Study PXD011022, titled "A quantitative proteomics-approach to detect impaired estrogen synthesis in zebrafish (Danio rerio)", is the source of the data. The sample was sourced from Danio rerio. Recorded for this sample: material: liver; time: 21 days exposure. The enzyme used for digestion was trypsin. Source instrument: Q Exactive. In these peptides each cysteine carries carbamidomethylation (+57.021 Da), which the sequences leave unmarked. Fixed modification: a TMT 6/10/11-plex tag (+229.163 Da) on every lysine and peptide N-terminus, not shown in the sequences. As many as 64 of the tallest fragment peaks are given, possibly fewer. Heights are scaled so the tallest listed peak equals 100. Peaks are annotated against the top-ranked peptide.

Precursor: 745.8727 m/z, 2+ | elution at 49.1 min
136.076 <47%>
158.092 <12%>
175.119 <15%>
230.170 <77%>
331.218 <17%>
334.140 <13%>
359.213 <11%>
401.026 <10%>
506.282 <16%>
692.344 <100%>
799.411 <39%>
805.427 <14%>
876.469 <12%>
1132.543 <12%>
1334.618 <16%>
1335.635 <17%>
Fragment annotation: y1 +R 175.119 | y6 799.411 | y9 +FAD 1132.543 | b1 +E 359.213 | b2 +F 506.282 | b4 +AD 692.344 | b5 +I 805.427 | b6 +A 876.469 | y1-NH3 158.092 | a1 331.218 | int(FAD) 334.140 | immonium Y 136.076 | tag ion 230.170
Call: EFADIAYNYR
Probability: 99%
Modifications: only the fixed ones
Monoisotopic mass: 1489.7404 Da
Bonds covered: 6 of 9
Source protein: Phenylalanine-4-hydroxylase (pah, Q6PHI7)
Organism: Danio rerio